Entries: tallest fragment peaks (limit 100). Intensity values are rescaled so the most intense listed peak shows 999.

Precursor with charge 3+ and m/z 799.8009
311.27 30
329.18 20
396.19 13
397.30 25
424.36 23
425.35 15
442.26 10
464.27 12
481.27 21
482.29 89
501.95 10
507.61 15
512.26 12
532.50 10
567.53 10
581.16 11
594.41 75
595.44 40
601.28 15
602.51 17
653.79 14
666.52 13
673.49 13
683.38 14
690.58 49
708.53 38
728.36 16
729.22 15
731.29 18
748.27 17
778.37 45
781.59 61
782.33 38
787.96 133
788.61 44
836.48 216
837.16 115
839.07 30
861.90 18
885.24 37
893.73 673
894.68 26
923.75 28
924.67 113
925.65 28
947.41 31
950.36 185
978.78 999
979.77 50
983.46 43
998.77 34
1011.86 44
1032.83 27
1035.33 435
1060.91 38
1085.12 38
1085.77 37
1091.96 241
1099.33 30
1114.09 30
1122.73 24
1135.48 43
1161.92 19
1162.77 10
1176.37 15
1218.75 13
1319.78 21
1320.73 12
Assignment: QSIIGINPNWLTK[+8.0142]PILGEIFK[+8.0142], probability 0.99
Modifications: a heavy SILAC label on K13 and a heavy SILAC label on K21; Precursor error: +0.3 ppm; Bond coverage: 9 of 20; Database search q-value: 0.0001; Order taken from the database: N9-K13, P14-K21
Peak identities: 311.27 [b3-H2O]; 329.18 [b3]; 397.30 [y3-H2O]; 424.36 [b4-H2O]; 481.27 [b5-H2O]; 482.29 [b5-NH3]; 594.41 [b6-H2O]; 690.58 [y18+++]; 708.53 [b7-H2O]; 787.96 [y13++]; 836.48 [y14++]; 893.73 [y15++]; 924.67 [y8]; 925.65 [y8 isotope]; 950.36 [y16++]; 978.78 [y17++]; 1035.33 [y18++]; 1091.96 [y19++]; 1135.48 [y20++]; 1319.78 [b12-H2O]; 1320.73 [b12-H2O isotope]

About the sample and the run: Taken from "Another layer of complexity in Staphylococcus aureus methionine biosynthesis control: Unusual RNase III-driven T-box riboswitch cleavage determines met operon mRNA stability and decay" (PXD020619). The sample derives from Staphylococcus aureus subsp. aureus str. Newman. Experimental condition: strain: Newman; material: cells; medium: chemically defined medium without methionine; treatment: methionine addition after methionine deprivation; dose: 10 mM methionine. The peptides result from digestion with trypsin. Fragment tolerance: 0.5 m/z.